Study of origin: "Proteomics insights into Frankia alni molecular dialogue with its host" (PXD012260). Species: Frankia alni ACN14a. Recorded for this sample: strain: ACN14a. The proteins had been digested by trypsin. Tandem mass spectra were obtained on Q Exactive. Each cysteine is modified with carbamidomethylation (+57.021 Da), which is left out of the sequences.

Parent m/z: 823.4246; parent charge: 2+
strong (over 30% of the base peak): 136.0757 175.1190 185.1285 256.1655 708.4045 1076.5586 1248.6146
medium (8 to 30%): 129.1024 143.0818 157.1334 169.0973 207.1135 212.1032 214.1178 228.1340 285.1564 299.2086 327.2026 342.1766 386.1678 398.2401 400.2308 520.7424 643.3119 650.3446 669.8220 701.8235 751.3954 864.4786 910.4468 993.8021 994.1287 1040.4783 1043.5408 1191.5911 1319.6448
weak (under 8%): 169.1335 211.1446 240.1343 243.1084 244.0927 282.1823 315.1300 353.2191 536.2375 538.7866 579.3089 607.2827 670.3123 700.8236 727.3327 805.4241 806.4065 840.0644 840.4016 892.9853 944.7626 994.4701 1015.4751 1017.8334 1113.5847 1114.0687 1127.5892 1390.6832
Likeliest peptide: ALAAAGDPDLTATTTRT
Est. probability: 99%
Modified residues: none
Theoretical neutral mass: 1644.8319 Da
Explained intensity: 49%
Cleavages seen: 10 of 16
Source protein: Metal-dependent amidase/aminoacylase/carboxypeptidase (FRAAL4820, Q0RGC7)
Protein's organism: Frankia alni
Precursor neutral mass: 1644.835 Da
Labelled peaks: y5 at 579.3089 | y6 at 650.3446 | y7 at 751.3954 | y8 at 864.4786 | y10 at 1076.5586 | y10++ at 538.7866 | y11 at 1191.5911 | y12 at 1248.6146 | y13 at 1319.6448 | y14 at 1390.6832 | b2 at 185.1285 | b3 at 256.1655 | b4 at 327.2026 | b5 at 398.2401 | a2 at 157.1334 | a4 at 299.2086 | internal AA at 143.0818 | internal AAA at 214.1178 | internal AGD at 244.0927 | internal AAGD at 315.1300